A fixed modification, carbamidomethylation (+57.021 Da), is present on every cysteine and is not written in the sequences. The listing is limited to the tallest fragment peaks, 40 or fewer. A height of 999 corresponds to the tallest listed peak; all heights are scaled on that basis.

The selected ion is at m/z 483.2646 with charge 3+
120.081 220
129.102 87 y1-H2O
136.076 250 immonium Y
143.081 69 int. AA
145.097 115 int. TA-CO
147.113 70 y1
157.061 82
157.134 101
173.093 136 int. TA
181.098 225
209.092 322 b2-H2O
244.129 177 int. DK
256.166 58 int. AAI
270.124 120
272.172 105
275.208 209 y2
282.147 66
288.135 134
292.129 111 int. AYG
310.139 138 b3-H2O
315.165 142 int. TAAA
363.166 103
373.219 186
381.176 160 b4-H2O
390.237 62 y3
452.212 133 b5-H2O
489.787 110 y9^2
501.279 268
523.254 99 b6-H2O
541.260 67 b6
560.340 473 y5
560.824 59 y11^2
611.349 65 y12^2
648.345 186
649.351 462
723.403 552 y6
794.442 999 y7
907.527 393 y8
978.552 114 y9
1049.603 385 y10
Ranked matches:
- EPTAAAIAYGLDKK, probability 99%
PTMs: none | Molecular formula: C65H106N16O21 | Cleavages seen: 11 of 13 | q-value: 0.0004 | Measured neutral mass: 1446.772 Da

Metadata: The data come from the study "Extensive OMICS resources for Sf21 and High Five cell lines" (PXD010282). Organisms in this study: Spodoptera frugiperda and Trichoplusia ni. The sample: strain: High Five; material: cells; extract: tryptic peptides, high pH reversed-phase prefractionated; method: MaxQuant Andromeda peak list, HCD FTMS. The peptides come from proteins digested with trypsin. Fragments with a clear isotope pattern were recalculated as singly charged ions.